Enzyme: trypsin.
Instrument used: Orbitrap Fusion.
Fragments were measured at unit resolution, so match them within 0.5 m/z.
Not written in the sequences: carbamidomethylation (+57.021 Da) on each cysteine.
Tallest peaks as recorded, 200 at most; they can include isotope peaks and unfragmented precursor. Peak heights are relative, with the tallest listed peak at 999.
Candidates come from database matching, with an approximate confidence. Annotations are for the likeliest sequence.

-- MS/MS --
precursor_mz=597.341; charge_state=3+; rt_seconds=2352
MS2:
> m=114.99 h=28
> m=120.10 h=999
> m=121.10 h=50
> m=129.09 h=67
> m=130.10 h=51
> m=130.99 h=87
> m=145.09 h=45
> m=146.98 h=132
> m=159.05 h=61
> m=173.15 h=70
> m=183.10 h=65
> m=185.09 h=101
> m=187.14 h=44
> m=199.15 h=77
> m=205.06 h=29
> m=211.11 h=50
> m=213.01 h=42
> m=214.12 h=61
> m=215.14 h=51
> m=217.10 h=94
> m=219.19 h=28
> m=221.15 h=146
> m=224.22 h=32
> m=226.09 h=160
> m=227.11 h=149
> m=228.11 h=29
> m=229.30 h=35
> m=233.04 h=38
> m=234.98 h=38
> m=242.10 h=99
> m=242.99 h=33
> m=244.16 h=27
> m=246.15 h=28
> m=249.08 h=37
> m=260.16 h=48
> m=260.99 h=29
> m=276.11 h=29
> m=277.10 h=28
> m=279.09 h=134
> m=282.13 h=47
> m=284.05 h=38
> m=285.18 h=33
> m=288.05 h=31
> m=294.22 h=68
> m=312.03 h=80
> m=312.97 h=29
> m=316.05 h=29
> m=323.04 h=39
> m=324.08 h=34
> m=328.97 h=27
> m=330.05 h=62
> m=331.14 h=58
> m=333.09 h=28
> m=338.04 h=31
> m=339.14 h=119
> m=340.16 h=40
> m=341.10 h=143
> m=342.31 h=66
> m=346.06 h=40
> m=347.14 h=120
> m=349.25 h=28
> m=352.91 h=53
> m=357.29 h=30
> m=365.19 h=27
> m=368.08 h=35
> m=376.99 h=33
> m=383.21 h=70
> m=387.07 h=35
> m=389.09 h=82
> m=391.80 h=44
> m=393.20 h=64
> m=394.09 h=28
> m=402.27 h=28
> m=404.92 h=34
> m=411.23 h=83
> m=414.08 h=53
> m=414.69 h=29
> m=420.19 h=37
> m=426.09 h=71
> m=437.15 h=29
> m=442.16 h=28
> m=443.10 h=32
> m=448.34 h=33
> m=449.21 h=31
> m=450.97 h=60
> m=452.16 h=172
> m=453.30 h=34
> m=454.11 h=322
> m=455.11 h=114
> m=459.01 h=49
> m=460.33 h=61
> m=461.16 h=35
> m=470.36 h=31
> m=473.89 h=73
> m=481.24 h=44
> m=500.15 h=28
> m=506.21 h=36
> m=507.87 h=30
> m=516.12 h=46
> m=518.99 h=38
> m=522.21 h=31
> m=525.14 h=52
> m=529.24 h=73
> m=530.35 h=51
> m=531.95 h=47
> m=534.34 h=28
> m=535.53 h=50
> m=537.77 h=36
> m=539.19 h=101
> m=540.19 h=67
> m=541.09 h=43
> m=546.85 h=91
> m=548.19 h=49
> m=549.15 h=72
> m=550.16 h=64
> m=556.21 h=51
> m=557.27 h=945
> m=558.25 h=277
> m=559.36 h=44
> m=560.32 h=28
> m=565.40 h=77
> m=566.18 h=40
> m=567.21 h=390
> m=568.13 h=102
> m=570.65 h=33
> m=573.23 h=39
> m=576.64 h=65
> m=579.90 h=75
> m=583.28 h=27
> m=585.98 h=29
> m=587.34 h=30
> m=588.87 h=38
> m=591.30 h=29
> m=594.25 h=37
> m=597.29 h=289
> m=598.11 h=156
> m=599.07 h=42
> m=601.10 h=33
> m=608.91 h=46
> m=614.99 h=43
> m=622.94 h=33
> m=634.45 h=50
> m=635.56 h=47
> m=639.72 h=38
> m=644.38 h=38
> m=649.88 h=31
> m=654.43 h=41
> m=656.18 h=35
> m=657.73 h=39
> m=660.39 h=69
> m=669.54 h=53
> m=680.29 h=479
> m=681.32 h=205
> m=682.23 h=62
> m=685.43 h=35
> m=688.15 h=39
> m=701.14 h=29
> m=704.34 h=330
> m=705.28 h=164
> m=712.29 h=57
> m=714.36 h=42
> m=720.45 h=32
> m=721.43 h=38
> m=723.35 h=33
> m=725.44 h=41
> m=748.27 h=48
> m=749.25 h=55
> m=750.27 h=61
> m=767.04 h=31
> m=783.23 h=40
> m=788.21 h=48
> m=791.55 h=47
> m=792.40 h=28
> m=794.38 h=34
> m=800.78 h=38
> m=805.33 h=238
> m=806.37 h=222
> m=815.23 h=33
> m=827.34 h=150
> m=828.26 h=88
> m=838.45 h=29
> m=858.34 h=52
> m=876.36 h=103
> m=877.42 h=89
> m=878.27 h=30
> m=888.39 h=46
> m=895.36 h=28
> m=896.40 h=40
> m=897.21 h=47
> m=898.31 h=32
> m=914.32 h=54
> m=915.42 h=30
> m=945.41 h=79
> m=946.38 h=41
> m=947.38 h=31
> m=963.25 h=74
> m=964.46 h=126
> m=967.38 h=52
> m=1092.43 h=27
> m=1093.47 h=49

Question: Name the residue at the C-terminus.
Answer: Lysine, K.

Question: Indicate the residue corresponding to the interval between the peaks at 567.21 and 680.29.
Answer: gap=113.08; residue=leucine or isoleucine (L/I); residue mass=113.08

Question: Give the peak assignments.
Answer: 146.98 y1 +K, 347.14 y3 +TV, 557.27 y5 +PL, 279.09 y5(2+), 704.34 y6 +F, 805.33 y7 +T, 876.36 y8 +A, 213.01 b2 +DP, 341.10 b3 +Q, 454.11 b4 +I, 567.21 b5 +L, 680.29 b6 +L, 827.34 b7 +F, 546.85 y10-H2O(2+), 185.09 a2, 539.19 a5 or y5-H2O, 120.10 imm F, 455.11 b4 iso1, 558.25 y5 iso1, 568.13 b5 iso1, 681.32 b6 iso1, 705.28 y6 iso1, 828.26 b7 iso1

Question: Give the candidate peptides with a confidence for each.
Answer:
- DPQILLFSATFPLTVK: secure

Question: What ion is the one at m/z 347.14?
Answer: m/z 347.14 corresponds to y3, i.e. the last 3 residues (TVK), charge 1+.

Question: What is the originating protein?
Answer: ATP-dependent RNA helicase me31b (me31B, P23128, Drosophila melanogaster), residues 231 to 246.

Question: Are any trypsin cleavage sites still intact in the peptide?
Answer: Count: 0.

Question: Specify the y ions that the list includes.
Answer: y1, y3, y5, y6, y7 and y8.